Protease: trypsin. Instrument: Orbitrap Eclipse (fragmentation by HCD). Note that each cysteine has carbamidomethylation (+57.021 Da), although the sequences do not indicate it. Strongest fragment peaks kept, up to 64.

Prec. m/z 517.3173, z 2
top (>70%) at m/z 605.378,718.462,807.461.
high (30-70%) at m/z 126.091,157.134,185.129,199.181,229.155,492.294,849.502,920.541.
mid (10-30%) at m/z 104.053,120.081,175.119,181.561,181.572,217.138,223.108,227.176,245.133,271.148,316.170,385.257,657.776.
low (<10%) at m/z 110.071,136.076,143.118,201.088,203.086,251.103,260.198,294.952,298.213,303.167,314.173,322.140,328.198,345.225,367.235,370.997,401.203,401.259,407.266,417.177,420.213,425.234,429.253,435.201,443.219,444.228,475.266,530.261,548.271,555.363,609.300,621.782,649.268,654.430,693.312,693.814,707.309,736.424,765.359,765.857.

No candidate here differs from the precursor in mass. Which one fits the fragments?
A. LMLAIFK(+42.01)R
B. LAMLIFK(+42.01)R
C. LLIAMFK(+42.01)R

Answer: B
Matched b and y ion counts: 7 for A, 10 for B and 6 for C.

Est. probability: 0.99
Identified fragments: 104.053: imm(M), 120.081: imm(F), 126.091: imm(K(ac)-NH3), 143.118: imm(K(ac)), 157.134: a2+, 175.119: y1+, 185.129: b2+, 199.181: int. LI-CO, 203.086: int. AM, 217.138: int. ML-CO, 227.176: int. LI, 245.133: int. ML, 316.170: b3+, 328.198: y2-NH3+, 345.225: y2+, 401.259: a4+, 429.253: b4+, 475.266: y3-NH3+, 492.294: y3+, 605.378: y4+, 718.462: y5+, 849.502: y6+, 920.541: y7+